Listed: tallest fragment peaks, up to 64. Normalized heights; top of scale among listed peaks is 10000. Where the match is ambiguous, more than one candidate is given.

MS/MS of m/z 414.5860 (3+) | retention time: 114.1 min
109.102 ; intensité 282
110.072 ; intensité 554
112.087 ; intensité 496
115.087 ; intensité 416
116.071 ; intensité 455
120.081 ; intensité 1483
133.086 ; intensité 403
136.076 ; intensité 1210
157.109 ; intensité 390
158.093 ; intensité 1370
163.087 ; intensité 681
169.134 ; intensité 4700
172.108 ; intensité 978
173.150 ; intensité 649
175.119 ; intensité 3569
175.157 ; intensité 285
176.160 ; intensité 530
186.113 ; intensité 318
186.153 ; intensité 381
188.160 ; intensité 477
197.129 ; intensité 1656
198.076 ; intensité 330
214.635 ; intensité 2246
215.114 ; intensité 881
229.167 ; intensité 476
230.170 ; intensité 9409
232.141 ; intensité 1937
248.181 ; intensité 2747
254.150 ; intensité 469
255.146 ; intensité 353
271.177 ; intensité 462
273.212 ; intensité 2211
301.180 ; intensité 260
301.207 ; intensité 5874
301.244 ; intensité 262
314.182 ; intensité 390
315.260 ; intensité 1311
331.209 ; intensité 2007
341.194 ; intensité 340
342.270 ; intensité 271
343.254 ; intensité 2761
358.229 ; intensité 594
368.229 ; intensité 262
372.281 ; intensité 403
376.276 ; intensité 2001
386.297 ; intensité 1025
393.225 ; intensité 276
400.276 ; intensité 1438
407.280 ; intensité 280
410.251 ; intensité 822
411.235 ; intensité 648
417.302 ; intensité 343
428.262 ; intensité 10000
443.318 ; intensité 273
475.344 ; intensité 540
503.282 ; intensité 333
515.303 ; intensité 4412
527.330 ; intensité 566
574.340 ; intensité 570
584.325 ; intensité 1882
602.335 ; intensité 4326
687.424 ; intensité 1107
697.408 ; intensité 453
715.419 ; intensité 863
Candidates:
1. [+229.1629]-AVDSLVPVGR, 0.99
Modified residues: a TMT 6/10/11-plex tag on the N-terminus
Calculated monoisotopic mass: 1240.7342 Da
Matched intensity: 73%
Backbone bonds with an ion: 9 of 9
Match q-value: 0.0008
Peak annotations:
ion	m/z
y4	428.26
tag ion	230.17
b1	301.21
VP-CO internal	169.13
b3	515.30
b4	602.34
y1	175.12
y4²⁺	214.64
a1	273.21
y3	331.21
y2	232.14
b4-H2O	584.33
VP internal	197.13
b2	400.28
y1-NH3	158.09
a5	687.42
y2-NH3	215.11
b5	715.42
y4-H2O	410.25
y4-NH3	411.24
a4	574.34
y5	527.33
imm(R-NH3)	112.09
PVG internal	254.15
b5-H2O	697.41
a2	372.28
y1-H2O	157.11
y3-NH3	314.18

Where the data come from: Species sampled: Emiliania huxleyi. Digestion of the proteins employed trypsin. The fragmentation method was HCD, and the measurements were made on Q Exactive HF.